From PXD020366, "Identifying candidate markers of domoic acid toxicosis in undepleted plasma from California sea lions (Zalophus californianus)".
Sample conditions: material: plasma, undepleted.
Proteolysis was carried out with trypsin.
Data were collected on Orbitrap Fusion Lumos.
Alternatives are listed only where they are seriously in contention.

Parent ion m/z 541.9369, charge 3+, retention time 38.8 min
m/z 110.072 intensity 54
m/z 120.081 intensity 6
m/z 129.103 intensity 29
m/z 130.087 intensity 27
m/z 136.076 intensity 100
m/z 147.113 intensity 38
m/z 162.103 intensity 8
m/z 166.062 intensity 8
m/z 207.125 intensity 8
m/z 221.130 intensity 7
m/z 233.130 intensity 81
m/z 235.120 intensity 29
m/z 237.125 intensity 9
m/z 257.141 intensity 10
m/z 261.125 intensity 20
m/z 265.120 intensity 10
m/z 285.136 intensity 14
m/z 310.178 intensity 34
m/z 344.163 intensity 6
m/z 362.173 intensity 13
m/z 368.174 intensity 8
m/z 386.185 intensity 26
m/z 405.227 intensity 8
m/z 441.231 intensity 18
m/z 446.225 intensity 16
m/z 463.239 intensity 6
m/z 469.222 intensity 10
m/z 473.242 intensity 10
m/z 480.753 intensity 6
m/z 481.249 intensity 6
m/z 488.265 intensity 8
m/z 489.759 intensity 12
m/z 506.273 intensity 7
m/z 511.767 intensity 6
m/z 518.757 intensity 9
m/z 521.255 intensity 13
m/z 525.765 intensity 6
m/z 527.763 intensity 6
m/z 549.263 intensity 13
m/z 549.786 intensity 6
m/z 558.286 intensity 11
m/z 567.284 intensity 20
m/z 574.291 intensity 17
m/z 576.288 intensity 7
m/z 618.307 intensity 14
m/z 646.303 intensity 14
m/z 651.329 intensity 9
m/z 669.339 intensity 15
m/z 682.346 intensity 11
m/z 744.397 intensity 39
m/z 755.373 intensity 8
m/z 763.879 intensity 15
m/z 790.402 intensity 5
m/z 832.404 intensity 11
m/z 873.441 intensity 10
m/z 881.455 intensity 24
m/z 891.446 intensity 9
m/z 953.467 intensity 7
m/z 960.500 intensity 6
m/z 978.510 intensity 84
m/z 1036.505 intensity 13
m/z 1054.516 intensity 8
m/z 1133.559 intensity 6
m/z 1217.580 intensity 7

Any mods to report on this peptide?
Modifications to report: none.

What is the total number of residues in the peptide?
Its length is 13 residues.

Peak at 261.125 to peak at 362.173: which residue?
gap=101.048; residue=threonine (T); residue mass=101.048

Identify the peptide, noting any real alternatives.
PYTFHPHGITYYK - 0.99

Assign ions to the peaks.
H immonium 110.072; F immonium 120.081; y(1)-H2O 129.103; y(1)-NH3 130.087; Y immonium 136.076; y(1) 147.113; int(HP-CO) 207.125; a(2) 233.130; int(HP) 235.120; y(3)++ 237.125; int(FH-CO) 257.141; b(2) 261.125; int(YT) 265.120; int(FH) 285.136; y(2) 310.178; b(3)-H2O 344.163; b(3) 362.173; int(TFH-H2O) 368.174; int(TFH) 386.185; int(PHGI) 405.227; y(7)++ 441.231; b(8)++ 469.222; y(3) 473.242; y(8)-H2O++ 480.753; y(8)-NH3++ 481.249; y(8)++ 489.759; int(PHGIT) 506.273; b(9)++ 525.765; y(9)++ 558.286; b(10)-H2O++ 567.284; y(4) 574.291; b(10)++ 576.288; a(5) 618.307; b(5) 646.303; int(PHGITY) 669.339; y(11)++ 682.346; y(6) 744.397; y(12)-NH3++ 755.373; y(12)++ 763.879; y(7) 881.455; y(8)-H2O 960.500; y(8) 978.510; b(10)-H2O 1133.559

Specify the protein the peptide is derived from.
Ceruloplasmin (LOC113918504, A0A6J2CL08), residues 115 to 127.

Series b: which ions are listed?
b2, b3, b5, b8, b9 and b10.